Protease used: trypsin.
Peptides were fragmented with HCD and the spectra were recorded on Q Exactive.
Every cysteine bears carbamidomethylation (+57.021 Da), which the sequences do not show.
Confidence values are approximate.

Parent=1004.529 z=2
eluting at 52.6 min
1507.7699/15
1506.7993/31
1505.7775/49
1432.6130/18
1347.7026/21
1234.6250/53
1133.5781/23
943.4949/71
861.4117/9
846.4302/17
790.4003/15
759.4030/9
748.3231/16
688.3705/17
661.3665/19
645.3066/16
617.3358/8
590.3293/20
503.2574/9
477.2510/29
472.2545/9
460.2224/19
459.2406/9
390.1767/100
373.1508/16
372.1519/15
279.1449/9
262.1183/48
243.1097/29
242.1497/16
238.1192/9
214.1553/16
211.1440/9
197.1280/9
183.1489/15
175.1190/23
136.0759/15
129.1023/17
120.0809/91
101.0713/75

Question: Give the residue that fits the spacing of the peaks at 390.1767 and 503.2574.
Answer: The spacing of 113.0807 matches leucine or isoleucine (L/I), whose residue mass is 113.0841.

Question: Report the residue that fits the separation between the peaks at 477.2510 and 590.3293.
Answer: Subtraction gives 113.0783, which matches the residue mass of leucine or isoleucine (L/I) (113.0841).

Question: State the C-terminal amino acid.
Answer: Lysine (K).

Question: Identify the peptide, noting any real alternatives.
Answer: FNQIGTLTETLEAIQMAK, 99%

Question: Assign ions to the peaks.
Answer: {"Imm-Q": 101.0713, "Imm-F": 120.0809, "y1-H2O": 129.1023, "internal-QI-CO": 214.1553, "internal-QI": 242.1497, "b2": 262.1183, "b3-NH3": 373.1508, "b3": 390.1767, "y4-NH3": 460.2224, "y4": 477.2510, "b4": 503.2574, "y5": 590.3293, "y6": 661.3665, "y7": 790.4003, "y10": 1133.5781, "y11": 1234.6250, "y12": 1347.7026, "y14": 1505.7775}